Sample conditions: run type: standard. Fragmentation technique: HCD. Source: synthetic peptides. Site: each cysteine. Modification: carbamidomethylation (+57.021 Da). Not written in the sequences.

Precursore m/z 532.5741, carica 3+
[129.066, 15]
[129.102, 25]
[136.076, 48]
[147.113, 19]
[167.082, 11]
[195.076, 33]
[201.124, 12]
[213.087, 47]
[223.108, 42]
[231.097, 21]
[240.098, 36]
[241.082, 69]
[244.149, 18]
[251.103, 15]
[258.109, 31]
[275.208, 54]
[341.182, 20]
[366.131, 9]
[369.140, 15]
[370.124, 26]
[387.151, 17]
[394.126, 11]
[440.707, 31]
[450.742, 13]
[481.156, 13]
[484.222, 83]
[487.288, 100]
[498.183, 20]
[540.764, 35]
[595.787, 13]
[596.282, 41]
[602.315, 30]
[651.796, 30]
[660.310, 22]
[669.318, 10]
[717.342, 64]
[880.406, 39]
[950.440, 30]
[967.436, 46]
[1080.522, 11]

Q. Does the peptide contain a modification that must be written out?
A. No, none.

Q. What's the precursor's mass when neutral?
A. The calculation (m/z − 1.00728) × 3 returns 1594.700 Da.

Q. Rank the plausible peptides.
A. EEEQLSYDDPDKK (almost certain)

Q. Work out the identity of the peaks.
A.
129.102  y1-H2O
136.076  imm(Y)
147.113  y1
201.124  int LS
213.087  int DP
223.108  int SY-CO
231.097  a2
240.098  int EQ-H2O
241.082  b2-H2O
244.149  y4++
251.103  int SY
258.109  int EQ
275.208  y2
341.182  int PDK
366.131  int SYD
369.140  int EEQ-H2O
370.124  b3-H2O
387.151  int EEQ
394.126  int YDD
440.707  y7++
481.156  int SYDD
484.222  y8++
487.288  y4
498.183  b4-H2O
540.764  y9++
595.787  y10-H2O++
596.282  y10-NH3++
602.315  y5
660.310  y11-H2O++
669.318  y11++
717.342  y6
880.406  y7
967.436  y8
1080.522  y9

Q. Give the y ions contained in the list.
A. y1, y2, y4, y5, y6, y7, y8, y9 and y11.